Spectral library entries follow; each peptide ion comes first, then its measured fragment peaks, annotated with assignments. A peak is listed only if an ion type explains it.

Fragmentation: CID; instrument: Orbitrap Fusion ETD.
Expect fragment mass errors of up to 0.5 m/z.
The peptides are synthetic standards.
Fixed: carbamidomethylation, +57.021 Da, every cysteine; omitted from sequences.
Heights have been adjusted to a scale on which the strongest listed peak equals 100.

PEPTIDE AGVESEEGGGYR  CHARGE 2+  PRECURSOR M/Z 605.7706
(228.14, 9) b3
(329.23, 6) a4
(338.27, 6) y2
(357.17, 11) b4
(395.24, 7) y3
(444.23, 5) b5
(452.22, 13) y4
(492.43, 8) y9²⁺
(509.28, 42) y5
(510.28, 9) y5 isotope
(541.68, 14) y10²⁺
(555.33, 11) b6-H2O
(556.34, 5) b6-H2O isotope
(570.40, 11) y11²⁺
(573.12, 22) b6
(596.57, 100) parent-H2O²⁺
(638.30, 32) y6
(639.29, 10) y6 isotope
(684.25, 6) b7-H2O
(702.31, 14) b7
(703.33, 5) b7 isotope
(759.34, 6) b8
(767.38, 23) y7
(768.35, 8) y7 isotope
(837.37, 14) y8-NH3
(838.40, 7) y8-NH3 isotope
(854.40, 55) y8
(966.39, 8) y9-NH3
(983.38, 32) y9
(984.35, 12) y9 isotope
(1036.40, 8) b11
Assignment confidence: firm

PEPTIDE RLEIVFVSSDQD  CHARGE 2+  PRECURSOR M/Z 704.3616
(512.33, 8) b4
(551.24, 42) y5
(552.26, 10) y5 isotope
(611.43, 27) b5
(612.40, 8) b5 isotope
(650.33, 16) y6
(695.14, 100) parent-H2O²⁺
(758.48, 12) b6
(797.40, 22) y7
(798.37, 9) y7 isotope
(857.54, 61) b7
(858.53, 31) b7 isotope
(896.52, 7) y8
(1146.65, 7) b10
Assignment confidence: firm

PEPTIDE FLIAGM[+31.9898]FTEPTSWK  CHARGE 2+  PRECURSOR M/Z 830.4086
(261.14, 16) b2
(333.20, 7) y2
(374.24, 15) b3
(420.25, 9) y3
(445.28, 12) b4
(618.37, 98) y5
(619.31, 37) y5 isotope
(665.36, 15) b6
(700.59, 100) y12²⁺
(747.40, 32) y6
(748.43, 15) y6 isotope
(794.36, 8) b7-H2O
(812.47, 39) b7
(821.64, 37) parent-H2O²⁺
(848.39, 33) y7
(849.43, 16) y7 isotope
(895.46, 8) b8-H2O
(913.45, 15) b8
(914.47, 10) b8 isotope
(995.46, 34) y8
(996.49, 21) y8 isotope
(1024.46, 17) b9-H2O
(1025.52, 11) b9-H2O isotope
(1042.50, 47) b9
(1043.47, 29) b9 isotope
(1158.48, 18) y9
(1159.48, 12) y9 isotope
(1215.52, 79) y10
(1216.50, 57) y10 isotope
(1240.57, 7) b11
(1286.53, 74) y11
(1287.52, 50) y11 isotope
(1327.59, 8) b12
(1399.59, 19) y12
(1400.58, 15) y12 isotope
Assignment confidence: good

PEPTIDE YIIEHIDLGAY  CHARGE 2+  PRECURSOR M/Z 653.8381
(249.13, 7) a2
(310.16, 7) y3
(385.30, 7) b6²⁺
(423.22, 7) y4
(538.33, 8) y5
(644.58, 100) parent-H2O²⁺
(884.49, 8) b7
(899.42, 14) y8-H2O
(997.49, 23) b8
(998.51, 10) b8 isotope
(1012.53, 12) y9-H2O
(1030.53, 15) y9
(1031.51, 8) y9 isotope
(1054.48, 10) b9
(1125.58, 32) b10
(1126.55, 14) b10 isotope
Assignment confidence: firm